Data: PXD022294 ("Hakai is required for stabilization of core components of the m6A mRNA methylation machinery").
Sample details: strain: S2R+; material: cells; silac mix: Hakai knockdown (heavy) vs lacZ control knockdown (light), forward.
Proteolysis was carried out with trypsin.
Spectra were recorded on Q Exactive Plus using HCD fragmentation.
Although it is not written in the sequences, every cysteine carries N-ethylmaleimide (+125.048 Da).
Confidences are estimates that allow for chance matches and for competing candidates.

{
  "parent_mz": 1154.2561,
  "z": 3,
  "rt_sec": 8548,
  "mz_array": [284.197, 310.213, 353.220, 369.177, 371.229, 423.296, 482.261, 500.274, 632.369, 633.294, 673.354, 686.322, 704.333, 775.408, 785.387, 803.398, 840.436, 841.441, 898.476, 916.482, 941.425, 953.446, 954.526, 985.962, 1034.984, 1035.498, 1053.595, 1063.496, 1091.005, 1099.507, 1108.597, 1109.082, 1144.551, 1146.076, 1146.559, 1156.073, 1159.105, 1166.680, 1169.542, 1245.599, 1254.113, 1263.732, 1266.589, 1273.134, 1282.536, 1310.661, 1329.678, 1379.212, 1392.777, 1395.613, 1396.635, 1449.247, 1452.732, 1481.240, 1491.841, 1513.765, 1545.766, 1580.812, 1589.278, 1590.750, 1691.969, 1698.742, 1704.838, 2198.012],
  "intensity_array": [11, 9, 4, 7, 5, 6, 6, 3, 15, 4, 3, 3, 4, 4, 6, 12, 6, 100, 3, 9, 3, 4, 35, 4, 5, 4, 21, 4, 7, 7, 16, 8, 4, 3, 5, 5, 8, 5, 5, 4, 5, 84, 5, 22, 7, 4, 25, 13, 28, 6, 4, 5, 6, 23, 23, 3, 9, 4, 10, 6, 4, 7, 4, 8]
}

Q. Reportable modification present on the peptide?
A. Yes, the peptide has oxidation on M7 and a heavy SILAC label on R33.

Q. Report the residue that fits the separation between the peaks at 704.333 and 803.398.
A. A gap of 99.065 fits valine (V), residue mass 99.068.

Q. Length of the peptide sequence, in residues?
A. It contains 33 residues.

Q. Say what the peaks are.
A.
673.35 → y7
841.44 → y9 +PA
954.53 → y10 +L
1053.60 → y11 +V
1166.68 → y12 +I
1263.73 → y13 +P
632.37 → y13++
1392.78 → y14 +E
1491.84 → y15 +V
1691.97 → y17 +TV
1159.11 → y23++
1273.13 → y24++ +C
1329.68 → y25++ +L
1379.21 → y26++ +V
1452.73 → y27++ +M[Oxidation]
1481.24 → y28++ +G
1545.77 → y29++ +E
1589.28 → y30++ +S
284.20 → b3 +GIL
371.23 → b4 +S
500.27 → b5 +E
704.33 → b7 +GM[Oxidation]
803.40 → b8 +V
916.48 → b9 +L
1245.60 → b11 +CT
1034.98 → b19++
2198.01 → b20 +E
1099.51 → b20++
1254.11 → b23++ +PIV
1310.66 → b24++ +L
1449.25 → y28-CH4SO++
1513.77 → y29-CH4SO++
353.22 → b4-H2O
482.26 → b5-H2O
686.32 → b7-H2O
785.39 → b8-H2O
898.48 → b9-H2O
1091.01 → b20-NH3++
775.41 → a8
310.21 → int. PIV
423.30 → int. PIVL

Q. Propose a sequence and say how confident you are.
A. GILSEGM[Oxidation]VLCTSNADHTVVEPIVLPATATAGSR[Label:13C(6)15N(4)]
Probability correct: 0.99
Runners-up: none in contention

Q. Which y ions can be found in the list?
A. y7, y9, y10, y11, y12, y13, y14, y15, y17, y23, y24, y25, y26, y27, y28, y29 and y30.

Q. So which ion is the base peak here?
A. m/z 841.441: y9, the last 9 residues (PATATAGSR), charge 1+.

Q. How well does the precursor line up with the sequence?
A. A theoretical m/z of 1154.2491 puts the error at +6.1 ppm.